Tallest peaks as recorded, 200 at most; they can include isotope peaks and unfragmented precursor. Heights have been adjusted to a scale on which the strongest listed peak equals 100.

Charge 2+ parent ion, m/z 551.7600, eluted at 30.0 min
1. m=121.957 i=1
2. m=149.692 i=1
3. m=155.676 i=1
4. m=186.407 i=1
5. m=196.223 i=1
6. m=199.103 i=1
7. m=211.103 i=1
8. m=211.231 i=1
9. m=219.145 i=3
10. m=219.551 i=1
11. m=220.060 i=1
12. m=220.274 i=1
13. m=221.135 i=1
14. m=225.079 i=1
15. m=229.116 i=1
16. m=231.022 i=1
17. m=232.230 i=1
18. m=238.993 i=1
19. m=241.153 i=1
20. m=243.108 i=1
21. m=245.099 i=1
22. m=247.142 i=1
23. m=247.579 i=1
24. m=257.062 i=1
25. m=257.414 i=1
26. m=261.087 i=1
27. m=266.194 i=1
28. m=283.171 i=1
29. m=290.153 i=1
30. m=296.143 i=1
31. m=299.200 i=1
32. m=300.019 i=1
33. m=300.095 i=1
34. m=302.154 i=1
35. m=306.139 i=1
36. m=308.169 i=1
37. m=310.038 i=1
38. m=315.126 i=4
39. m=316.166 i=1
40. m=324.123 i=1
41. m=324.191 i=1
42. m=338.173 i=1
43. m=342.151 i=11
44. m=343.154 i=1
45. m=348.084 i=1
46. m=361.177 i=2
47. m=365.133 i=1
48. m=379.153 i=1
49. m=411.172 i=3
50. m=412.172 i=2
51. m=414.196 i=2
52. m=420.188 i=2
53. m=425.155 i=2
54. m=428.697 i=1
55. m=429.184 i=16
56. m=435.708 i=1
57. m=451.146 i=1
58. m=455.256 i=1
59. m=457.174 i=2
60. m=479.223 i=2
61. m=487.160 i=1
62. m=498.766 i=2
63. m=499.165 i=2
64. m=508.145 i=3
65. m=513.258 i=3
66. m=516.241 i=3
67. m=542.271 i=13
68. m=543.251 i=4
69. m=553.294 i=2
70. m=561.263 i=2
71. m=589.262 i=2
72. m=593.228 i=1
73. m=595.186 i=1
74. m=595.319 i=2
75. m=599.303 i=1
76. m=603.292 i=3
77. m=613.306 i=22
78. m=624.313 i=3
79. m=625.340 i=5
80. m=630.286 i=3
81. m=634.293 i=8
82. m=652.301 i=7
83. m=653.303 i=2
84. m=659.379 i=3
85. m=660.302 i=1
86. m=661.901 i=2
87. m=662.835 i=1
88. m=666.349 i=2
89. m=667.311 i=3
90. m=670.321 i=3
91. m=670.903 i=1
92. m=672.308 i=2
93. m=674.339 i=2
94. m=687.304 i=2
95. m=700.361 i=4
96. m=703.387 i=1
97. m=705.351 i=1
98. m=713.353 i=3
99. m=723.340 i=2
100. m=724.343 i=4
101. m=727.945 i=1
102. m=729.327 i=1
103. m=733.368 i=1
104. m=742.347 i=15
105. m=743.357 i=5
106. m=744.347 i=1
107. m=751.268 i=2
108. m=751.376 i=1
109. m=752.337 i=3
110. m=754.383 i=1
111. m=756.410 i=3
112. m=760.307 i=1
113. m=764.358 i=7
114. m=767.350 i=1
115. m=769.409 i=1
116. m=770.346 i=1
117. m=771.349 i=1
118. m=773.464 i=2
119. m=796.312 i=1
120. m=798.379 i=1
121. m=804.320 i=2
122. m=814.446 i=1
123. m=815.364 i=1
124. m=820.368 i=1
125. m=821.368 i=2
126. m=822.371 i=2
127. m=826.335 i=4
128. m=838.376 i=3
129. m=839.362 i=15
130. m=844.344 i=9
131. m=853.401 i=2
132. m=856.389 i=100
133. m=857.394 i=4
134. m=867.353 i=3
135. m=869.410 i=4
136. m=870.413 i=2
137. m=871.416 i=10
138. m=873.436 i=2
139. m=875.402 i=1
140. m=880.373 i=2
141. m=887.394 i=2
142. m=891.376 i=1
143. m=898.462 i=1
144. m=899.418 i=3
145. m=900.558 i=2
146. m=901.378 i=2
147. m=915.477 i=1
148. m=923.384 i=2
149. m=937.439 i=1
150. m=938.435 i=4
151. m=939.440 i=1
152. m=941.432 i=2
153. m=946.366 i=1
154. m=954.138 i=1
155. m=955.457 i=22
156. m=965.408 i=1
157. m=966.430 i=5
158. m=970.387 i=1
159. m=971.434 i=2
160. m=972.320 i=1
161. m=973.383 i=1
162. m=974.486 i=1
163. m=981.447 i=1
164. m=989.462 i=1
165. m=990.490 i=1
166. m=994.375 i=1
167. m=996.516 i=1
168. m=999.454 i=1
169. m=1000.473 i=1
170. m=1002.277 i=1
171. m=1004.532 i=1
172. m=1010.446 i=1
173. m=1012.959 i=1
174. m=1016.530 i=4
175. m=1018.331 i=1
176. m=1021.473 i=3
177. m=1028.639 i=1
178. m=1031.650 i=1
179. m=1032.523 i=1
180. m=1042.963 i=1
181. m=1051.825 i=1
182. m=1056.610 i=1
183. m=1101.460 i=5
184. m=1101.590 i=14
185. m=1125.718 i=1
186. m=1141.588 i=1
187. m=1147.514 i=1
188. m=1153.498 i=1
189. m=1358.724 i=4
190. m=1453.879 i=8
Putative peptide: FVNEAISHW
Est. probability: 90%
Next best: -
Mods: none; Molecular formula: C52H71N13O14; Intensity explained: 50%; Bond coverage: 7 of 8; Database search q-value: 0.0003; Protein's organism: Homo sapiens; Observed mass: 1101.505 Da; Order not fixed by the main ion series: H8-W9
Marked peaks:
y2: 342.151
y3: 429.184
y4: 542.271
y5: 613.306
y6: 742.347
y7: 856.389
y7++: 428.697
y8: 955.457
b2: 247.142
b5: 561.263
b6: 674.339
y3-H2O: 411.172
y6-H2O: 724.343
y7-H2O: 838.376
y7-NH3: 839.362
y7-NH3++: 420.188
y8-H2O: 937.439
y8-NH3: 938.435
b7-NH3: 744.347
a2: 219.145
parent-NH3++: 543.251
int NEA: 315.126
int VNE: 343.154
int VNEA: 414.196
y3-H2O 13C: 412.172
y6 13C: 743.357
y7 13C: 857.394
y8-NH3 13C: 939.440

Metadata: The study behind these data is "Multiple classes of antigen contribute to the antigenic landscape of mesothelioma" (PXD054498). The sample was sourced from Homo sapiens. The study maps the HLA class I immunopeptidome of mesothelioma to find candidate vaccine antigens such as cancer-testis antigens, endogenous retrovirus peptides and modified peptides. This deposit holds four pleural effusion cell samples, one per patient with epithelioid mesothelioma, each analysed once; there is no control group. The sample: material: pleural effusion cells; clinical group: epithelioid malignant pleural mesothelioma; extract: HLA class I peptides (W6/32 immunoprecipitation). The peptides under study were measured in the absence of a protease digestion step. These spectra were measured on Bruker Daltonics timsTOF series.